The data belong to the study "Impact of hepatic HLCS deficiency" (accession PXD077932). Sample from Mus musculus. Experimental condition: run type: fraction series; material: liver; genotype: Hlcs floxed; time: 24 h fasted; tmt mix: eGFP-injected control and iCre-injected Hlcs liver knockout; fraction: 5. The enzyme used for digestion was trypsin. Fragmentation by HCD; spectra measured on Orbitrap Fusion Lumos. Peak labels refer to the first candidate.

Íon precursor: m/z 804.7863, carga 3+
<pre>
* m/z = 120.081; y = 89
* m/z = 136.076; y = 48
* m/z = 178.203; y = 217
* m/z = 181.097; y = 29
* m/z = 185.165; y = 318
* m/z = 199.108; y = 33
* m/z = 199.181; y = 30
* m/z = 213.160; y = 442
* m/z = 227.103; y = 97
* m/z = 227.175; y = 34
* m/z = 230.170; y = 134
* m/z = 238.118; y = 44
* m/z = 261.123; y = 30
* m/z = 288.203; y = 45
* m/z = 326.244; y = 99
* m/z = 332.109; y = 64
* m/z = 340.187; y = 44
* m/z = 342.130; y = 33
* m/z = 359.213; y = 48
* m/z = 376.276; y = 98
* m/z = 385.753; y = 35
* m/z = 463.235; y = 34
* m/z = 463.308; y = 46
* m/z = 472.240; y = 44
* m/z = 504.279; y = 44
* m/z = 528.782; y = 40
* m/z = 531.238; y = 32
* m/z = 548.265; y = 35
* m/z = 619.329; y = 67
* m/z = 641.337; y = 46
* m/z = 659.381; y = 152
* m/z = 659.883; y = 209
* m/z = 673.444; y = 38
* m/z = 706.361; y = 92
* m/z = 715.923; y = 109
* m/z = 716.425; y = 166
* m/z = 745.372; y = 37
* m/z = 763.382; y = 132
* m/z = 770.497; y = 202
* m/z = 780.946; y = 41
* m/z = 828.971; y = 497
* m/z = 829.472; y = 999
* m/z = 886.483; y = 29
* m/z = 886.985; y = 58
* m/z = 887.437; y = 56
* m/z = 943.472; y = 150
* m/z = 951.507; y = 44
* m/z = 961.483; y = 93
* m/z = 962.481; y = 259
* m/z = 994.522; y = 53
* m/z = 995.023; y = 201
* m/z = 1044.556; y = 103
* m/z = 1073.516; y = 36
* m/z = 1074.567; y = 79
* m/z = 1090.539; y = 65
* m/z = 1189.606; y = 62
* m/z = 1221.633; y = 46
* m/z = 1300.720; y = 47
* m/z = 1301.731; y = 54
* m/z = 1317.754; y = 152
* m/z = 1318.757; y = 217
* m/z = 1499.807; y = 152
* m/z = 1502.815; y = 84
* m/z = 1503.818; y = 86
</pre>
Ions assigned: 376.276 [y1], 463.308 [y2], 673.444 [y4], 770.497 [y5], 385.753 [y5^2+], 1317.754 [y9], 659.381 [y9^2+], 715.923 [y10^2+], 828.971 [y12^2+], 886.483 [y13^2+], 994.522 [y15^2+], 213.160 [b2], 326.244 [b3], 1300.720 [y9-NH3], 185.165 [a2], 332.109 [internal-SED], 340.187 [internal-PEL], 342.130 [internal-EDP], 548.265 [internal-PYMR], 136.076 [imm Y], 230.170 [tag ion], 659.883 [y9^2+ M+1], 716.425 [y10^2+ M+1], 886.985 [y13^2+ M+1], 1301.731 [y9-NH3 M+1], 1318.757 [y9 M+1]
Peptide matches:
1. VLIVSEDPELPYMRPPLSK(+229.16) - 99%
Calculated monoisotopic mass: 2411.3337 Da
Error: +1.4 ppm
Share of listed intensity explained: 47%
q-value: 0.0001
Protein's organism: Mus musculus
Neutral mass: 2411.337 Da